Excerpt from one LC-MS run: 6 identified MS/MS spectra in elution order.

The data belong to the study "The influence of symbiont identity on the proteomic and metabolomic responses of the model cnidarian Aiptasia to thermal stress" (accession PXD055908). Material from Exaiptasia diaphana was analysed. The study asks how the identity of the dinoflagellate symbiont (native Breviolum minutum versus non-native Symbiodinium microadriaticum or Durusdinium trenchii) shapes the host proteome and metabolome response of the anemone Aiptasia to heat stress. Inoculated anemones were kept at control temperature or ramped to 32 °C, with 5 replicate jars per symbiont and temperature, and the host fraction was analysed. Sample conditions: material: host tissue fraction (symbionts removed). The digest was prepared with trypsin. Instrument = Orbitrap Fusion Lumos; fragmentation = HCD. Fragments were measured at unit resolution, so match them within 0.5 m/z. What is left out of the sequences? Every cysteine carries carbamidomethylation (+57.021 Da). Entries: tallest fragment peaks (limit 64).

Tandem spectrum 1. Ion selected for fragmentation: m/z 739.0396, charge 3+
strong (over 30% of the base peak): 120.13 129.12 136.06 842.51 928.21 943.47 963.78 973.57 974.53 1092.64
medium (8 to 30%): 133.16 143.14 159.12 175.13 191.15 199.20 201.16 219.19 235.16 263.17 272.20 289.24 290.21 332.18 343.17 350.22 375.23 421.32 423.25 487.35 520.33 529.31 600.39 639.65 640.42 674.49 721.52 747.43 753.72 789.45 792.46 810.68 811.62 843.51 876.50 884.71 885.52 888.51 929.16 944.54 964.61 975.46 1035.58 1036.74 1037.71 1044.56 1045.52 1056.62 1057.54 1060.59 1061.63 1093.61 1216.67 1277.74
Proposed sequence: AAFASFDIDGKGFVDEEKLR
P(correct): 99%
Theoretical neutral mass: 2214.0957 Da
Precursor error: +0.6 ppm
Intensity explained: 32%
Measured neutral mass: 2214.097 Da
Ions assigned: 120.13 = immonium F, 928.21 = y16²⁺, 963.78 = y17²⁺, 1092.64 = y9, 1093.61 = y9 M+1, 884.71 = y15²⁺, 753.72 = y13²⁺, 639.65 = y11²⁺, 290.21 = b3, 674.49 = y5, 175.13 = y1, 1277.74 = y11, 789.45 = y6, 343.17 = b4-H2O, 143.14 = b2, 1035.58 = y8, 888.51 = y7, 272.20 = b3-H2O

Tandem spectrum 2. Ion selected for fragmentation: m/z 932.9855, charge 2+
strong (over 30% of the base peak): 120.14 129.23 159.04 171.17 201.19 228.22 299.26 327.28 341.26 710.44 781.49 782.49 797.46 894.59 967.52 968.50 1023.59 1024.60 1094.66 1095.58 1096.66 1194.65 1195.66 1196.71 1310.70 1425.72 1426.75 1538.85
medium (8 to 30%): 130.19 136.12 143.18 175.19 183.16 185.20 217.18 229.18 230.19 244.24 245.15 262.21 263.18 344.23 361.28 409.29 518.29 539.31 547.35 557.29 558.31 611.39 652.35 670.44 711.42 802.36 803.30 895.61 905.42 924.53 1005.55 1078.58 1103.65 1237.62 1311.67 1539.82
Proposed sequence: VAGVLDDTAEIAYSVVSR
P(correct): 99%
Theoretical neutral mass: 1863.9578 Da
Precursor error: -0.7 ppm
Intensity explained: 57%
Measured neutral mass: 1863.956 Da
Ions assigned: 228.22 = b3, 1195.66 = y11, 781.49 = y7, 299.26 = a4, 1023.59 = y9, 1425.72 = y13, 1094.66 = y10, 710.44 = y6, 894.59 = y8, 1196.71 = y11 M+1, 1310.70 = y12, 1024.60 = y9 M+1, 1426.75 = y13 M+1, 327.28 = b4, 1538.85 = y14, 171.17 = b2, 782.49 = y7 M+1, 1311.67 = y12 M+1, 1539.82 = y14 M+1, 175.19 = y1, 711.42 = y6 M+1, 547.35 = y5, 136.12 = immonium Y, 244.24 = y2-H2O, 652.35 = b7-H2O, 670.44 = b7, 143.18 = a2, 361.28 = y3, 262.21 = y2, 895.61 = y8 M+1, 1005.55 = y9-H2O, 344.23 = y3-NH3

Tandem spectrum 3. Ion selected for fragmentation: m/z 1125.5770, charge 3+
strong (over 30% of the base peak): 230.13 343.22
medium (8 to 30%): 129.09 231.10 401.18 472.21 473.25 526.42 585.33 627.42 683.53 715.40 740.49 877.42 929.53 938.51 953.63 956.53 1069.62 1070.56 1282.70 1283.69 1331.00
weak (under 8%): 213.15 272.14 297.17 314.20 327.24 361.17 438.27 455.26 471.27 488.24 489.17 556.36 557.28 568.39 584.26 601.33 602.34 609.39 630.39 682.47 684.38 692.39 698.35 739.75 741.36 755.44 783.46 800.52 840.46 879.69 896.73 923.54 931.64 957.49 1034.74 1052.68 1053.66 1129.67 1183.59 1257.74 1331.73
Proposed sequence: QCEALLGQQELFLSKEENGATVEAVQELIK
P(correct): 90%
Theoretical neutral mass: 3373.7075 Da
Precursor error: +0.5 ppm
Intensity explained: 27%
Measured neutral mass: 3373.709 Da
Ions assigned: 472.21 = b4-NH3, 401.18 = b3-NH3 or y7²⁺, 1331.00 = y24²⁺, 929.53 = y8, 473.25 = b4-NH3 M+1, 129.09 = y1-H2O, 585.33 = b5-NH3, 740.49 = y20³⁺, 715.40 = b6, 471.27 = b4-H2O, 698.35 = b6-NH3, 1129.67 = y10, 584.26 = b5-H2O, 755.44 = b7-NH3, 630.39 = y5, 272.14 = b2-NH3, 800.52 = y7, 1183.59 = y11-NH3, 879.69 = y16²⁺, 1257.74 = y12

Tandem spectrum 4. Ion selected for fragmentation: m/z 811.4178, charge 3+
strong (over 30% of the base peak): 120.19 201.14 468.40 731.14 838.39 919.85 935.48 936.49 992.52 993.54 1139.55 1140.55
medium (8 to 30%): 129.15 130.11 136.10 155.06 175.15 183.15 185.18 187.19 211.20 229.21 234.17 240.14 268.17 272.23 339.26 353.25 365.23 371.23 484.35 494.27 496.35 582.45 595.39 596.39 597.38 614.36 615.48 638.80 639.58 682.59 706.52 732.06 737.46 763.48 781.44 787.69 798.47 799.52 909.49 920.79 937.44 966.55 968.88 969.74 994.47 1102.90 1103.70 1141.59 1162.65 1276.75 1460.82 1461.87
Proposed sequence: IASVLENAPALTLFGPTNEGFDR
P(correct): 99%
Theoretical neutral mass: 2431.2383 Da
Precursor error: -2.8 ppm
Intensity explained: 49%
Measured neutral mass: 2431.232 Da
Ions assigned: 992.52 = y9, 1139.55 = y10, 993.54 = y9 M+1, 935.48 = y8, 1140.55 = y10 M+1, 936.49 = y8 M+1, 120.19 = immonium F, 838.39 = y7, 468.40 = y8²⁺, 798.47 = b8, 185.18 = b2, 175.15 = y1, 966.55 = b10, 494.27 = y4, 353.25 = b4-H2O, 781.44 = b8-NH3, 1162.65 = b12-H2O, 799.52 = b8 M+1, 737.46 = y6, 484.35 = b5, 272.23 = b3, 371.23 = b4, 1276.75 = b13-NH3, 595.39 = b6-H2O

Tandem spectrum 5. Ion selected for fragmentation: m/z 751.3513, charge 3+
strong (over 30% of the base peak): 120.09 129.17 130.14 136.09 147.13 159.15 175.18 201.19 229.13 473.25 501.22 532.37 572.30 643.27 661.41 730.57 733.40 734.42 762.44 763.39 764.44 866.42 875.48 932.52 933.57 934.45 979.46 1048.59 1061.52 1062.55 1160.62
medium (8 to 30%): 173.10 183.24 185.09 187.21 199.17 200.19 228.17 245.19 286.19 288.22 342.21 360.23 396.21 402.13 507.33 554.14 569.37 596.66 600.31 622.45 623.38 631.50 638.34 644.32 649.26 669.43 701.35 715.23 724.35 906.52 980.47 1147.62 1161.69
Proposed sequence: YDDIDEDLIVEGLTEDEIR
P(correct): 99%
Theoretical neutral mass: 2251.0380 Da
Precursor error: -2.6 ppm
Intensity explained: 40%
Measured neutral mass: 2251.032 Da
Ions assigned: 932.52 = y8, 136.09 = immonium Y, 762.44 = y6, 933.57 = y8 M+1, 1061.52 = y9, 661.41 = y5, 1062.55 = y9 M+1, 532.37 = y4, 1160.62 = y10, 979.46 = b8, 175.18 = y1, 866.42 = b7, 763.39 = y6 M+1, 875.48 = y7, 980.47 = b8 M+1, 622.45 = b5, 1161.69 = y10 M+1, 288.22 = y2, 507.33 = b4, 596.66 = b10²⁺

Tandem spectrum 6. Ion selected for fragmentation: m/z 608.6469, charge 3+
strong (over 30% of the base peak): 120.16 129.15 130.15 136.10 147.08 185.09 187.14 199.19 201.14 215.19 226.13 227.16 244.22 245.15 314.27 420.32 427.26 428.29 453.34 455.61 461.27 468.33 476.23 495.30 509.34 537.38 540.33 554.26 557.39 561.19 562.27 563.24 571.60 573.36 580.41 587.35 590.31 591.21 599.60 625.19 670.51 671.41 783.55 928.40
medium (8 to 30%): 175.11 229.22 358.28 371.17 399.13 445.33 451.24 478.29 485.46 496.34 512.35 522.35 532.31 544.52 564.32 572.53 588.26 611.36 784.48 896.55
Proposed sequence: M[Oxidation]YGDAAMTALILEALPK
P(correct): 90%
Lower-ranked matches: MYGDAAM[Oxidation]TALILEALPK 5%
The peaks do not settle the modification site.
Theoretical neutral mass: 1822.9209 Da
Precursor error: -1.1 ppm
Intensity explained: 31%
Measured neutral mass: 1822.919 Da
Ions assigned under the best match: 244.22 = y2, 120.16 = a1, 670.51 = y6, 783.55 = y7, 129.15 = y1-H2O, 625.19 = b6, 147.08 = y1, 136.10 = immonium Y, 557.39 = y5, 428.29 = y4, 928.40 = b9, 554.26 = b5, 896.55 = y8, 512.35 = b10-H2O²⁺, 784.48 = y7 M+1